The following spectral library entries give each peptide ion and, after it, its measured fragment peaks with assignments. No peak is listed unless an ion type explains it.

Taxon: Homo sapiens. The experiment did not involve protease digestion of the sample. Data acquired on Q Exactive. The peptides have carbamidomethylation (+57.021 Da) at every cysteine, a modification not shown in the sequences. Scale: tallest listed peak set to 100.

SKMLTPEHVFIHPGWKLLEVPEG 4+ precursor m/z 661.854
102.0555	4	E immonium
110.0717	20	H immonium
120.0809	5	F immonium
187.0708	9	y2-H2O
199.1080	20	b2-NH3
205.0817	5	y2
216.1339	31	b2
284.1245	9	y3-H2O
302.1342	100	y3
329.1638	5	b3-H2O
347.1752	9	b3
460.2592	5	b4
561.3113	7	b5
759.3999	4	b13++
924.4572	10	b8
1023.5319	5	b9
1392.7455	6	a12
1402.7328	10	b12-H2O
1420.7461	19	b12
2244.1816	19	b19
Match confidence: 99%

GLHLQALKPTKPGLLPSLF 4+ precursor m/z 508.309
110.0716	17	H immonium
120.0809	98	F immonium
143.1176	6	a2
155.0813	3	int. PG
157.0968	3	int. PS-CO
166.0856	100	y1
185.0921	7	int. PS
251.1500	8	int. LH
268.1640	5	int. PGL
279.1709	4	y2
290.1609	6	b3-H2O
308.1714	18	b3
421.2564	6	b4
549.3080	8	b5
620.3519	15	b6
733.4342	28	b7
861.5286	6	b8
876.5274	10	b17++
1567.9680	15	b15
1734.0535	13	b17-H2O
Match confidence: 99%